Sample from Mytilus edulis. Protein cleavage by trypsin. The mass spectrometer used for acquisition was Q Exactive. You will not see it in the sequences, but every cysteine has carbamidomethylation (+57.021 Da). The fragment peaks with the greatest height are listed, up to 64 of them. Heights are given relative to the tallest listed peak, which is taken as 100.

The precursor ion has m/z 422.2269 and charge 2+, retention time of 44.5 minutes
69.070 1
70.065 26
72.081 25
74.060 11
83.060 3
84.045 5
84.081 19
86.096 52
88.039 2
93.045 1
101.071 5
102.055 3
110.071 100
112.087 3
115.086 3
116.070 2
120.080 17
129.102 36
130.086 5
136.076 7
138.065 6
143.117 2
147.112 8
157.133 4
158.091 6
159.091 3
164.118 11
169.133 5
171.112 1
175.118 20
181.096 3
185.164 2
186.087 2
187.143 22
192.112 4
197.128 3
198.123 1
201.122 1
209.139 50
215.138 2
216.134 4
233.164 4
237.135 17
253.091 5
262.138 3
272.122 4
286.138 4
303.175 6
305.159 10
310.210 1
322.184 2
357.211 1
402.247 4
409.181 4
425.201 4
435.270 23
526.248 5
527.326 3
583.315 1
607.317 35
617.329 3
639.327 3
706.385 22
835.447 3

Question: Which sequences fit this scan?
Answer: HVGDIFR (0.99)

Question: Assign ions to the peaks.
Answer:
mz,ion
175.118,y1
322.184,y2
435.270,y3
607.317,y5
706.385,y6
237.135,b2
409.181,b4
158.091,y1-NH3
305.159,y2-NH3
209.139,a2
272.122,internal-VGD
286.138,internal-GDI
72.081,imm(V)
86.096,imm(L/I)
88.039,imm(D)
110.071,imm(H)
112.087,imm(R-NH3)
120.080,imm(F)